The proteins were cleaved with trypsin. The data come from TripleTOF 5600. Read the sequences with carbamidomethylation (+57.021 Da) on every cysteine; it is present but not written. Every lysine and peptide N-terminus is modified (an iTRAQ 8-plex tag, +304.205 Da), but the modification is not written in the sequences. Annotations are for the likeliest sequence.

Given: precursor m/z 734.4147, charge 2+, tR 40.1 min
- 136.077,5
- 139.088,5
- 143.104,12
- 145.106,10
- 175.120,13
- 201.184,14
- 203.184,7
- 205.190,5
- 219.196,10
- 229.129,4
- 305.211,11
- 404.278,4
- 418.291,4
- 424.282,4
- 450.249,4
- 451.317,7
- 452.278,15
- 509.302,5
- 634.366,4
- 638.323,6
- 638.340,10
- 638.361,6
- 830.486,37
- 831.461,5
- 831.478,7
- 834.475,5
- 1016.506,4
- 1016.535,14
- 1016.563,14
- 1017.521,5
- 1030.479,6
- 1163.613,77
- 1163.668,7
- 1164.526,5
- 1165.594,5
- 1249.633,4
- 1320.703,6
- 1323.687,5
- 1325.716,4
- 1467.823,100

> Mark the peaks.
175.12 (y1+) | 450.25 (y4+) | 634.37 (y6+) | 830.49 (y8+) | 1016.56 (y10+) | 452.28 (b1+) | 509.30 (b2+) | 638.34 (b3+) | 834.48 (b5+) | 229.13 (y2-NH3+) | 424.28 (a1+) | 1467.82 (prec+) | 305.21 (tag ion)

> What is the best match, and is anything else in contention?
{"FGEPVLAGFAR": "high"}